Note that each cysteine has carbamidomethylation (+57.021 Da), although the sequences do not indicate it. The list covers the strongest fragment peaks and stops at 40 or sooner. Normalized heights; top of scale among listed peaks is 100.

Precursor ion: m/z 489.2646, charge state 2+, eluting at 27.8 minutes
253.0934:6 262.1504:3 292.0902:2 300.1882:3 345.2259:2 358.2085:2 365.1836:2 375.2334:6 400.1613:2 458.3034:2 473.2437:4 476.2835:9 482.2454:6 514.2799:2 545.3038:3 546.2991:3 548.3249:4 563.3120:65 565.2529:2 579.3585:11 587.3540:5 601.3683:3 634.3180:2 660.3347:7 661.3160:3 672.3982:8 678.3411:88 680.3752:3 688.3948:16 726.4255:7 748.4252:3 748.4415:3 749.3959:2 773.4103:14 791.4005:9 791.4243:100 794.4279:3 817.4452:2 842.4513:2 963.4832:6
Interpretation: SVLDSTLSR - confident
Mods: none; Calculated mass: 976.5189 Da; Share of listed intensity explained: 71%; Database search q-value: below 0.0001; Organism: Caulobacter vibrioides; Measured neutral mass: 976.515 Da
What each peak is:
m/z 262.15: y2 +SR
m/z 375.23: y3 +L
m/z 476.28: y4 +T
m/z 563.31: y5 +S
m/z 678.34: y6 +D
m/z 791.42: y7 +L
m/z 300.19: b3 +SVL
m/z 358.21: y3-NH3
m/z 545.30: y5-H2O
m/z 660.33: y6-H2O
m/z 661.32: y6-NH3
m/z 773.41: y7-H2O

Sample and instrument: Species: Caulobacter vibrioides NA1000. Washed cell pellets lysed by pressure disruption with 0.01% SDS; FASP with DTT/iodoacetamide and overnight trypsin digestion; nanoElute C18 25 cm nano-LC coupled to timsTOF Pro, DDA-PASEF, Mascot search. The peptides result from digestion with trypsin. The experiment used timsTOF Pro as its mass spectrometer.